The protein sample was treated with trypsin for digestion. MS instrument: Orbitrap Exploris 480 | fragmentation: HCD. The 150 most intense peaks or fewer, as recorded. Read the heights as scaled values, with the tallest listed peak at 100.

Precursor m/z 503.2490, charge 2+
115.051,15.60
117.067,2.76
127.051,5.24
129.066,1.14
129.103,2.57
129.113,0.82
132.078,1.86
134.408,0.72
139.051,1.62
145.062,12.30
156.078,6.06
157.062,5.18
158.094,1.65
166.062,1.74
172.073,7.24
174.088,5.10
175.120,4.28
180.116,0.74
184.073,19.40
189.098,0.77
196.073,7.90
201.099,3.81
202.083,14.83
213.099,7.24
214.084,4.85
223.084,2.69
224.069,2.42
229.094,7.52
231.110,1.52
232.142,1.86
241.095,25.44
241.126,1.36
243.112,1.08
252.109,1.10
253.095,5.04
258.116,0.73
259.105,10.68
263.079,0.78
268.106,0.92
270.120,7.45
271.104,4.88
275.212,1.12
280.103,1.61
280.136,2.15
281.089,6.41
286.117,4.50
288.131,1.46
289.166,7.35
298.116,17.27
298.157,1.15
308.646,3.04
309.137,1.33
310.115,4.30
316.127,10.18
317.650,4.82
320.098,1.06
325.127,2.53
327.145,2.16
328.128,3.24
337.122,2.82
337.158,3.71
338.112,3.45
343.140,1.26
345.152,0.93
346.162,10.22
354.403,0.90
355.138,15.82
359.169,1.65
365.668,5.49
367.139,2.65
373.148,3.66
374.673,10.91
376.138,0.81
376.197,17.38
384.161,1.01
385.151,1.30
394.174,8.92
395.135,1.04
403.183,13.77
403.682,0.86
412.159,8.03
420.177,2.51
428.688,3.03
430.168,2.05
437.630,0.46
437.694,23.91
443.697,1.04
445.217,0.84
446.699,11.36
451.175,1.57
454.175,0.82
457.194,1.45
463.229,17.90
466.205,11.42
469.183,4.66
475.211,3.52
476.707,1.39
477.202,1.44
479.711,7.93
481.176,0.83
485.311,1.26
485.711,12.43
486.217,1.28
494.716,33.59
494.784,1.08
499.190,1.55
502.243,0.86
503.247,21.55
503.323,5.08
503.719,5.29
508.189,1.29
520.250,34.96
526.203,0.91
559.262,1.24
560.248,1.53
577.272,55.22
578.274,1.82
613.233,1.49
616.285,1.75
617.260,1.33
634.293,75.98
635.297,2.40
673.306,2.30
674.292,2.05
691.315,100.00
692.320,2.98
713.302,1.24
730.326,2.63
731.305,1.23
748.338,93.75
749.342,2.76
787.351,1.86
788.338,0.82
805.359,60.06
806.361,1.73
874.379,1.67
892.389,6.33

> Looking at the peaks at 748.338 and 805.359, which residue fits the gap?
Gap of 57.021 observed, consistent with residue mass 57.021 for glycine (G).

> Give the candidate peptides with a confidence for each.
ISGNDMVNR
Match confidence: 98%
Close rivals: none

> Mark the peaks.
748.338 y6, 634.293 y5, 805.359 y7, 437.694 y8-H2O 2+, 403.183 y7 2+, 446.699 y8 2+, 374.673 y6 2+, 394.174 y7-H2O 2+, 892.389 y8, 365.668 y6-H2O 2+, 317.650 y5 2+, 175.120 y1, 308.646 y5-H2O 2+, 749.342 y6 M+1, 730.326 y6-H2O, 635.297 y5 M+1, 787.351 y7-H2O, 616.285 y5-H2O, 806.361 y7 M+1, 874.379 y8-H2O, 158.094 y1-NH3, 309.137 y5-NH3 2+, 617.260 y5-NH3, 731.305 y6-NH3, 403.682 y7 2+ M+1, 788.338 y7-NH3, 129.113 R immonium
Probable second peptide in the scan: GGSGGGGGGSSGGR [z=2] - 115.051 b2, 202.083 b3, 259.105 b4, 373.148 b6, 430.168 b7